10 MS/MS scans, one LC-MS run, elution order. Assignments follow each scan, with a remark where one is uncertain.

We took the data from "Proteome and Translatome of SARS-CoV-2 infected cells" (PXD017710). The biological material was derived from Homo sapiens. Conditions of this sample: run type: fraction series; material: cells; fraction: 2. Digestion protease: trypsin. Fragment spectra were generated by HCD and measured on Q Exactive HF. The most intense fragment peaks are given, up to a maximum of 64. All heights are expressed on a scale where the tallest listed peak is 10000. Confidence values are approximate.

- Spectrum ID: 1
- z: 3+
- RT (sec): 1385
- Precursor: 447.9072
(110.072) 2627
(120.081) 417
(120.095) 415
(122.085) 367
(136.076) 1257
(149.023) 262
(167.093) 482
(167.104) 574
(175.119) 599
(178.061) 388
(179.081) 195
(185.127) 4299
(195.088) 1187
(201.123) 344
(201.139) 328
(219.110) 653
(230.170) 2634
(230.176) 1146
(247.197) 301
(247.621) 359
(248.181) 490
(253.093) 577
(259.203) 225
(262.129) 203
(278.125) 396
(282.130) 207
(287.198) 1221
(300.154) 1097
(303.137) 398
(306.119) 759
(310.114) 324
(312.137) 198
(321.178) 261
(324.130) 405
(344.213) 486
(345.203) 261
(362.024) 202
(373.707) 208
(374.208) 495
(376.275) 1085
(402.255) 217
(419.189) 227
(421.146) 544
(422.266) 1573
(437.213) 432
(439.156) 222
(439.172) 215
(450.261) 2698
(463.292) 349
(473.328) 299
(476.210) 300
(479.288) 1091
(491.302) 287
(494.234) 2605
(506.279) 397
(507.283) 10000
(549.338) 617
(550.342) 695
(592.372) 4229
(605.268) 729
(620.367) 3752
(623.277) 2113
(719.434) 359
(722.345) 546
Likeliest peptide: unknown

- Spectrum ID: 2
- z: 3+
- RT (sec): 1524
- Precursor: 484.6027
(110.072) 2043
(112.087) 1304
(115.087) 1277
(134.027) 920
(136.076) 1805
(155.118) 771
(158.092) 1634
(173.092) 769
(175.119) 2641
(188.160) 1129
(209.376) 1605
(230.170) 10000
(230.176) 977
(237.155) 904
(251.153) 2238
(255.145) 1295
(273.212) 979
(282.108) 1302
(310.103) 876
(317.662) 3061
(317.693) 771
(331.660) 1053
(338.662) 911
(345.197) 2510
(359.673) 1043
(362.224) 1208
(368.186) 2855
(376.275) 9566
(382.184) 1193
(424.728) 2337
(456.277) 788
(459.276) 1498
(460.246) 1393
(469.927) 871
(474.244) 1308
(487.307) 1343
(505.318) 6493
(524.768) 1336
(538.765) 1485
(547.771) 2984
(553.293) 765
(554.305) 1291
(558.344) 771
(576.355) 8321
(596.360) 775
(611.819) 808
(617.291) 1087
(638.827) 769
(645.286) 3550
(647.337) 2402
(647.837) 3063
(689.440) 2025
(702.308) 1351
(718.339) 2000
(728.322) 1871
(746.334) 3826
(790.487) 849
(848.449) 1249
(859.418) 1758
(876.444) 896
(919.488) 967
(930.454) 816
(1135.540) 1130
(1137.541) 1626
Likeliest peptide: [+229.1629]-DR[+0.9840]C[+57.0215]TLAEK[+229.1629] [0.45] / anything else [0.55]
Fragment ions: 230.170 = whole tag; 376.275 = y1+; 576.355 = y3+; 505.318 = y2+; 746.334 = b4-NH3+; 645.286 = b3-NH3+; 345.197 = b1+; 689.440 = y4+; 859.418 = b5-NH3+; 538.765 = b7++; 487.307 = y2-H2O+; 474.244 = b6++; 554.305 = y7++; 848.449 = a5+; 382.184 = b4++; 331.660 = b3++; 876.444 = b5+; 790.487 = y5+; 930.454 = b6-NH3+; 558.344 = y3-H2O+

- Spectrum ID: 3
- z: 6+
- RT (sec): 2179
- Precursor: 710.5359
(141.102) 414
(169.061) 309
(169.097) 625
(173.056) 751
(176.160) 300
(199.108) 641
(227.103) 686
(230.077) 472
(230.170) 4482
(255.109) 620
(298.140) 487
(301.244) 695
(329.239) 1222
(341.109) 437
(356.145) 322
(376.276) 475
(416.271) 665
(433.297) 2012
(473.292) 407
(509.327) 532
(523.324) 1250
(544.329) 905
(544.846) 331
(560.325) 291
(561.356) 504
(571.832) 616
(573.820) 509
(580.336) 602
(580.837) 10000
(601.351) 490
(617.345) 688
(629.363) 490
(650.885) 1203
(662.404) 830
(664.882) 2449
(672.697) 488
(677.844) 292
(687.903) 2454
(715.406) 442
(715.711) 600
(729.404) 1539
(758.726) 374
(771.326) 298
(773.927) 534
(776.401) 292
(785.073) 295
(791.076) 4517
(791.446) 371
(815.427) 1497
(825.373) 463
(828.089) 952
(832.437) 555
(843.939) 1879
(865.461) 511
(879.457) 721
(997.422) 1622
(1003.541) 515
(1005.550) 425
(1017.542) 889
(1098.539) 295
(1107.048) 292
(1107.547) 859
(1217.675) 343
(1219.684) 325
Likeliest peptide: [+229.1629]-VSQGSK[+229.1629]DPAEGDGAQPEETPRDGDK[+229.1629]PEETQGK[+229.1629] with an M+2 precursor [0.98]
Fragment ions: 580.837 = b7++; 791.076 = y17+++; 230.170 = whole tag; 687.903 = y8++; 664.882 = b9++; 433.297 = y2+; 843.939 = b13++; 729.404 = b10++; 815.427 = b12++; 523.324 = b6++; 329.239 = b1+; 544.329 = b3+; 1017.542 = y7+; 662.404 = y4+; 173.056 = GD internal; 879.457 = b14++; 301.244 = a1+; 617.345 = GSK[+229.1629]D internal; 227.103 = PE internal; 416.271 = b2+; 199.108 = TP internal; 169.097 = PA internal; 571.832 = b7-H2O++; 715.711 = y15+++; 773.927 = y10++; 561.356 = y3+; 601.351 = b4+; 629.363 = b8++; 672.697 = y14+++; 298.140 = PAE internal; 376.276 = y1+; 230.077 = GDG internal; 141.102 = PA-CO internal; 473.292 = K[+229.1629]D internal; 758.726 = y16+++; 791.446 = y5+; 356.145 = PEE internal; 560.325 = SK[+229.1629]D internal

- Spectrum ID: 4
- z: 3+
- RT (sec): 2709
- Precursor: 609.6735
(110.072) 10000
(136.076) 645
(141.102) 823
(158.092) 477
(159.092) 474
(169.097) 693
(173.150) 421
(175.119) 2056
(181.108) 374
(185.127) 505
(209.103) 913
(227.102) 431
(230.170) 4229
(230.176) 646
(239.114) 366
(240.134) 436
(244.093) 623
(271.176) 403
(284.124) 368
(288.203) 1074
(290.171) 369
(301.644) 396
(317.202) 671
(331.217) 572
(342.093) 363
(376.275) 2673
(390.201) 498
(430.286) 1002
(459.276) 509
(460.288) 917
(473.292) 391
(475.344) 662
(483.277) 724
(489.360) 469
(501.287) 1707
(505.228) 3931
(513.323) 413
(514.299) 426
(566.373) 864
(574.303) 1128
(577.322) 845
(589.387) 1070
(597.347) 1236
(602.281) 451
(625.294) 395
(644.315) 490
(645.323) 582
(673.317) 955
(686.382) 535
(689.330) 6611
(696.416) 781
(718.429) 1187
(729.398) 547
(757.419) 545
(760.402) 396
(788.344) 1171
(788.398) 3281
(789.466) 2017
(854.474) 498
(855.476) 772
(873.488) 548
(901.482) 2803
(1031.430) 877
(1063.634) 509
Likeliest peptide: [+229.1629]-TQN[+0.9840]DVLHAENVK[+229.1629] [0.95]
Fragment ions: 110.072 = imm(H); 689.330 = b4+; 230.170 = whole tag; 788.398 = b5+; 901.482 = b6+; 376.275 = y1+; 789.466 = y5+; 718.429 = y4+; 574.303 = b3+; 589.387 = y3+; 209.103 = HA internal; 475.344 = y2+; 244.093 = QN[+0.9840] internal; 331.217 = b1+; 873.488 = a6+; 459.276 = b2+; 760.402 = a5+; 181.108 = HA-CO internal

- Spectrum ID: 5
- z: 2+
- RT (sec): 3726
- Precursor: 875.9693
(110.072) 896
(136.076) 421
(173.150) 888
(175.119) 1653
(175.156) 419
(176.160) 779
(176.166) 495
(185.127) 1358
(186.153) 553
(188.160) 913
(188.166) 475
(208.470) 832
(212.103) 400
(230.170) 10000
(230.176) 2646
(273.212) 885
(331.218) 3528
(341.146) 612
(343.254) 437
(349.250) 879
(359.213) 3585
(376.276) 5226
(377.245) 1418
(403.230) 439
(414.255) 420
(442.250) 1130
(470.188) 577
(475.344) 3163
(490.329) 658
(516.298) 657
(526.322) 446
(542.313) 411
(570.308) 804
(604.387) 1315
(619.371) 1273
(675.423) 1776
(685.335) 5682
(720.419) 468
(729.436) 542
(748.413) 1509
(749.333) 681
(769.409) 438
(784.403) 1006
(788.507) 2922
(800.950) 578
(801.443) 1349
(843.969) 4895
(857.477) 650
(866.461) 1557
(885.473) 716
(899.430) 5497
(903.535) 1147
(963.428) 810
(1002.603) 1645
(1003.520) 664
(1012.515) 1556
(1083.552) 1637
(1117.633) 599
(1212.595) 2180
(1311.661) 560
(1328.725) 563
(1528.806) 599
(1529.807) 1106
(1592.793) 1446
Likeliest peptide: [+229.1629]-EM[+15.9949]QDVDLAEVK[+229.1629] [0.99]
Fragment ions: 230.170 = whole tag; 685.335 = b4-CH4SO+; 899.430 = b6-CH4SO+; 376.276 = y1+; 843.969 = precursor-CH4SO++; 359.213 = b1+; 331.218 = a1+; 475.344 = y2+; 788.507 = y5+; 1212.595 = b9-CH4SO+; 675.423 = y4+; 1002.603 = y7+; 1083.552 = b8-CH4SO+; 1012.515 = b7-CH4SO+; 604.387 = y3+; 903.535 = y6+; 442.250 = b2-CH4SO+; 784.403 = b5-CH4SO+; 963.428 = b6+; 570.308 = b3-CH4SO+; 749.333 = b4+; 1117.633 = y8+; 1328.725 = y10-CH4SO+; 1311.661 = b10-CH4SO+

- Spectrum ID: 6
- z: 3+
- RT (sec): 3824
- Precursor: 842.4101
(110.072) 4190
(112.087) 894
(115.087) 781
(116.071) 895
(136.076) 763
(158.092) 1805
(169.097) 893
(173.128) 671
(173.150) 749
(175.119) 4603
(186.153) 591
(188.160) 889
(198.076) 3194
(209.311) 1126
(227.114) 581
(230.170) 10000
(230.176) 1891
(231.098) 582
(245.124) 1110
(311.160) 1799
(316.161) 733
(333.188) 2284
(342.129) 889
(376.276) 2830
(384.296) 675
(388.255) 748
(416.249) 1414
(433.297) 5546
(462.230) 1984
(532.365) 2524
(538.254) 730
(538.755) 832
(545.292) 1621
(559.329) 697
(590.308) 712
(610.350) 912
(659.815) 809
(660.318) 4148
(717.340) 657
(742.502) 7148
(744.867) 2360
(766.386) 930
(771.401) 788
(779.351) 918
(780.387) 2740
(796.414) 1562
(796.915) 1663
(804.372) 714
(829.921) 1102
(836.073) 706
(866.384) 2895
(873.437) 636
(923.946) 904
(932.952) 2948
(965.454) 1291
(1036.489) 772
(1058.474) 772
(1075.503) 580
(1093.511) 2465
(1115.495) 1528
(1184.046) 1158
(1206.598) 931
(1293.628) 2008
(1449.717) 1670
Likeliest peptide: [+229.1629]-WEDGSRDGVSLGAVSSTEEASR with an M+1 precursor [0.99]
Fragment ions: 230.170 = whole tag; 175.119 = y1+; 660.318 = b3+; 932.952 = y19++; 866.384 = y8+; 780.387 = b13++; 1093.511 = y11+; 744.867 = b12++; 333.188 = y3+; 1293.628 = y13+; 462.230 = y4+; 158.092 = y1-NH3+; 1449.717 = y15+; 545.292 = b2+; 1115.495 = b8-NH3+; 416.249 = b1+; 965.454 = y9+; 245.124 = y2-NH3+; 829.921 = b14++; 1206.598 = y12+; 779.351 = y7+; 923.946 = y19-H2O++; 112.087 = imm(R-NH3); 538.755 = b7++ isotope; 659.815 = b10++; 1036.489 = y10+; 1058.474 = b7-NH3+; 388.255 = a1+; 316.161 = y3-NH3+; 538.254 = b7++; 804.372 = b5+; 836.073 = precursor-H2O+++; 717.340 = b4+; 873.437 = b15++; 231.098 = TE internal; 1075.503 = b7+

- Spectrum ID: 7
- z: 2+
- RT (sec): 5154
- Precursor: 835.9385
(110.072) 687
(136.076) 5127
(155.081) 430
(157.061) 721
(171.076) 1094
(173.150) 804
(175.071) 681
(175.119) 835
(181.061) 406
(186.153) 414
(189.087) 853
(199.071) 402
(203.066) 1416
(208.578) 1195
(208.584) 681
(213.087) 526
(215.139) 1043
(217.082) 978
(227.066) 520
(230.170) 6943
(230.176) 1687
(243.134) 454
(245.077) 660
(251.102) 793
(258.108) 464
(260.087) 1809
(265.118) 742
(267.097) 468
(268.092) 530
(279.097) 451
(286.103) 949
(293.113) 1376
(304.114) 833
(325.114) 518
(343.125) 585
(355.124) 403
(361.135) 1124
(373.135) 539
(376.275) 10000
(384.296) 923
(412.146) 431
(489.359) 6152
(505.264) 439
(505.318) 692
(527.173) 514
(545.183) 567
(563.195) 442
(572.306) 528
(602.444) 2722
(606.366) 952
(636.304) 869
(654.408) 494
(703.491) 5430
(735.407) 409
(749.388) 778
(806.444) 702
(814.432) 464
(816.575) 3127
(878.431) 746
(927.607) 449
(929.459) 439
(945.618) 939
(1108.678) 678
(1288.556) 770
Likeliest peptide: SDTSGDYEITLLK[+229.1629] [0.99]
Fragment ions: 376.275 = y1+; 230.170 = whole tag; 489.359 = y2+; 703.491 = y4+; 136.076 = imm(Y); 816.575 = y5+; 602.444 = y3+; 260.087 = SGD internal; 203.066 = b2+; 293.113 = YE internal; 361.135 = DTSG internal; 171.076 = TS-H2O internal; 215.139 = IT internal; 217.082 = DT internal; 286.103 = b3-H2O+; 945.618 = y6+; 189.087 = TS internal; 304.114 = b3+; 251.102 = DY-CO internal; 265.118 = YE-CO internal; 175.071 = a2+; 1108.678 = y7+; 545.183 = b6-H2O+; 373.135 = b4-H2O+; 243.134 = EI internal; 279.097 = DY internal; 927.607 = y6-H2O+; 563.195 = b6+; 199.071 = DT-H2O internal

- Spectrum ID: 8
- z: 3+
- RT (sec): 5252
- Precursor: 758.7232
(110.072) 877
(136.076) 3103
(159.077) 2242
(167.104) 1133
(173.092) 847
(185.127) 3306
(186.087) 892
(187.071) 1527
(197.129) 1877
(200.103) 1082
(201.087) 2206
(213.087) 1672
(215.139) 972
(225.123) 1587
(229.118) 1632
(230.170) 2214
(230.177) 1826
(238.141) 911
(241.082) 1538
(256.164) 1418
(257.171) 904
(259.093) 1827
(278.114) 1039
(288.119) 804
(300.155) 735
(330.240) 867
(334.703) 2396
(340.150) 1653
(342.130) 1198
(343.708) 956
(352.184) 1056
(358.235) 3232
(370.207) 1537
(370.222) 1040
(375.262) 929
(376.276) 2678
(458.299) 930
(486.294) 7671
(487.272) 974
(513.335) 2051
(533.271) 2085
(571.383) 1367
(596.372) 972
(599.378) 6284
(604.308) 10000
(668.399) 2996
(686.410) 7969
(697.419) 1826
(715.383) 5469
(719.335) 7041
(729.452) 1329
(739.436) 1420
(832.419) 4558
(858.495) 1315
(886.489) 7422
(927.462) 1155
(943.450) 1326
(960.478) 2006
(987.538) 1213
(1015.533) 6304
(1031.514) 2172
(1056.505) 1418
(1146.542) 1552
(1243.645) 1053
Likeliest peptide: [+229.1629]-AGQLSQGAAEEDHGC[+57.0215]RK[+229.1629] with an M+2 precursor [0.65] / anything else [0.35]
Fragment ions: 686.410 = b5+; 486.294 = b3+; 886.489 = y5+; 599.378 = b4+; 358.235 = b2+; 668.399 = b5-H2O+; 376.276 = y1+; 230.170 = whole tag; 571.383 = a4+; 200.103 = GAA internal; 458.299 = a3+; 110.072 = imm(H); 330.240 = a2+

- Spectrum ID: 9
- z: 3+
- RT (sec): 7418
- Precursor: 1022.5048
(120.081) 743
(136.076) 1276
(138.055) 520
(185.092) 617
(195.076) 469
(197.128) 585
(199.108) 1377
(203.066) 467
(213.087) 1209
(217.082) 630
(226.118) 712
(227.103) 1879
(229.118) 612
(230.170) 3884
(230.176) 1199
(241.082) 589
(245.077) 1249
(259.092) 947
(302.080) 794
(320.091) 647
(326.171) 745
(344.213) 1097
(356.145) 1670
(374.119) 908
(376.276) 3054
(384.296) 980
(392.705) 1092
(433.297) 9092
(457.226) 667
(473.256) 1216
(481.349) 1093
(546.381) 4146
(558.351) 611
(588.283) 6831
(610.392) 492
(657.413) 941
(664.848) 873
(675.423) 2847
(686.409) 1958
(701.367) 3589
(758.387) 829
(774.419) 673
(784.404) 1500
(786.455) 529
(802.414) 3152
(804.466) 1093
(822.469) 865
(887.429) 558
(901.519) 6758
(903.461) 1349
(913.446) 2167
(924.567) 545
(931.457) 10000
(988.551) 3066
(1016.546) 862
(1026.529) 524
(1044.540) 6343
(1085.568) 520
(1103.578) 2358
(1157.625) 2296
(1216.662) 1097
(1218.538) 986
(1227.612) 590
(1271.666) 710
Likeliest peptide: [+229.1629]-NEDLTELLNGM[+15.9949]DEELDSPEELGK[+229.1629] with an M+1 precursor [0.99]
Fragment ions: 931.457 = b6+; 433.297 = y2+; 588.283 = b3+; 901.519 = y6+; 1044.540 = b7+; 546.381 = y3+; 230.170 = whole tag; 701.367 = b4+; 802.414 = b5+; 988.551 = y7+; 376.276 = y1+; 675.423 = y4+; 1103.578 = y8+; 1157.625 = b8+; 913.446 = b6-H2O+; 227.103 = PE internal; 356.145 = PEE internal; 784.404 = b5-H2O+; 199.108 = PE-CO internal; 903.461 = a6+; 245.077 = ED internal; 473.256 = b2+; 1216.662 = y9+; 344.213 = b1+; 804.466 = y5+; 259.092 = EE internal; 657.413 = y4-H2O+; 374.119 = DEE internal; 664.848 = y10-NH3++; 1016.546 = a7+; 1271.666 = b9+; 774.419 = a5+; 320.091 = GM[+15.9949]D internal; 217.082 = ED-CO internal; 185.092 = SP internal; 229.118 = DL internal; 241.082 = EE-H2O internal; 786.455 = y5-H2O+; 1026.529 = b7-H2O+; 1085.568 = y8-H2O+; 203.066 = DS internal

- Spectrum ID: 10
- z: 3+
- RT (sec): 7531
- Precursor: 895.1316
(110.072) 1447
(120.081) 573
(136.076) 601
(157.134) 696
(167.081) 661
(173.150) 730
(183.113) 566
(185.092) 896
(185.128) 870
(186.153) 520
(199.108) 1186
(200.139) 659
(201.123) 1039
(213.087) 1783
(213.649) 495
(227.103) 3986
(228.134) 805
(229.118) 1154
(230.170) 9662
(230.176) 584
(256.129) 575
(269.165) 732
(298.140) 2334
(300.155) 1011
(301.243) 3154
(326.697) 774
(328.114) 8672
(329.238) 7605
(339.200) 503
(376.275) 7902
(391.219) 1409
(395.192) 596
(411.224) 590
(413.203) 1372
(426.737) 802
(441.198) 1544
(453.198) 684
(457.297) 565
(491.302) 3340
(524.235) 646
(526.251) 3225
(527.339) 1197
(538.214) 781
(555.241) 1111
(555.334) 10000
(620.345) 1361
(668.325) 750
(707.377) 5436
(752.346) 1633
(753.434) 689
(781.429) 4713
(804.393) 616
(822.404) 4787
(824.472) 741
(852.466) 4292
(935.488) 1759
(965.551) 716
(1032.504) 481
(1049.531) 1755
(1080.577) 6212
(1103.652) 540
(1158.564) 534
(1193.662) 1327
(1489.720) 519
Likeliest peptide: [+229.1629]-VPEPEALDLPDDLNLDSEDK[+229.1629] with an M+1 precursor [0.99]
Fragment ions: 555.334 = b3+; 230.170 = whole tag; 328.114 = PDD internal; 376.275 = y1+; 329.238 = b1+; 1080.577 = b8+; 707.377 = y4+; 822.404 = y5+; 781.429 = b5+; 852.466 = b6+; 227.103 = PE internal; 491.302 = y2+; 526.251 = PEALD internal; 301.243 = a1+; 298.140 = PEA internal; 213.087 = PD internal; 935.488 = y6+; 1049.531 = y7+; 441.198 = DLPD internal; 620.345 = y3+; 1193.662 = b9+; 527.339 = a3+; 199.108 = PE-CO internal; 229.118 = LD internal; 555.241 = PDDLN internal; 201.123 = LD-CO internal; 300.155 = ALD internal; 185.092 = PD-CO internal; 185.128 = AL internal; 228.134 = LN internal; 668.325 = PDDLNL internal; 824.472 = a6+; 965.551 = b7+; 157.134 = AL-CO internal; 753.434 = a5+; 453.198 = PEPE internal; 200.139 = LN-CO internal; 524.235 = PEPEA internal; 804.393 = y5-H2O+; 411.224 = PEAL internal; 1489.720 = y11+; 1032.504 = y7-NH3+